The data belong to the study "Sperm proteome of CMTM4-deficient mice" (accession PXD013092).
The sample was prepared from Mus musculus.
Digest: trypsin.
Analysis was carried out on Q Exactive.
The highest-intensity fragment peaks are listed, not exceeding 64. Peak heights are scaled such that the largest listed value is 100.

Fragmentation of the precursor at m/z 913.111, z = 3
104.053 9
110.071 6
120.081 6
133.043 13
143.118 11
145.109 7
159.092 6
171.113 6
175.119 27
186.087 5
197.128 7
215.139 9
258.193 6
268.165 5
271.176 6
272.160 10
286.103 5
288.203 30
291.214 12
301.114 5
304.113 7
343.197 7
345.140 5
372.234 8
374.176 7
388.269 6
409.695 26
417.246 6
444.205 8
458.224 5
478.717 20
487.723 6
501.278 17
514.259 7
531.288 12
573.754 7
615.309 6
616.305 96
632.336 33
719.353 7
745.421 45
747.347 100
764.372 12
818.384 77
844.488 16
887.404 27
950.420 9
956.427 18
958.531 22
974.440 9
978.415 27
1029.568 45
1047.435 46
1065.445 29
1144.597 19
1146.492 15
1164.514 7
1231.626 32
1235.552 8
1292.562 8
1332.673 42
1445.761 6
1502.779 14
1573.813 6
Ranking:
1) (itraq4)-LNEDMAC(cam)SVAGITSDANVLTNELR (very high)
Elemental formula: C109[13C]3H189N32[15N]O42S2
Calculated monoisotopic mass: 2736.3180 Da
Share of listed intensity explained: 83%
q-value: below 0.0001
What each peak is:
104.053 9 Imm-M
110.071 6 n/a
120.081 6 n/a
133.043 13 Imm-C(cam)
143.118 11 int. VA-28
145.109 7 intact tag
159.092 6 n/a
171.113 6 int. VA
175.119 27 y1
186.087 5 int. AN
197.128 7 int. IT-18
215.139 9 int. IT
258.193 6 b1
268.165 5 n/a
271.176 6 y2-17
272.160 10 int. GIT
286.103 5 int. TSD-18
288.203 30 y2
291.214 12 n/a
301.114 5 int. DAN
304.113 7 int. TSD
343.197 7 int. AGIT
345.140 5 int. TNE
372.234 8 b2
374.176 7 n/a
388.269 6 n/a
409.695 26 n/a
417.246 6 y3
444.205 8 n/a
458.224 5 int. LTNE
478.717 20 n/a
487.723 6 n/a
501.278 17 b3
514.259 7 y4-17
531.288 12 y4
573.754 7 n/a
615.309 6 y5-17
616.305 96 b4
632.336 33 y5
719.353 7 a5
745.421 45 y6
747.347 100 b5
764.372 12 n/a
818.384 77 b6
844.488 16 y7
887.404 27 n/a
950.420 9 a7
956.427 18 n/a
958.531 22 y8
974.440 9 n/a
978.415 27 b7
1029.568 45 y9
1047.435 46 b8-18
1065.445 29 b8
1144.597 19 y10
1146.492 15 n/a
1164.514 7 b9
1231.626 32 y11
1235.552 8 b10
1292.562 8 b11
1332.673 42 y12
1445.761 6 y13
1502.779 14 y14
1573.813 6 y15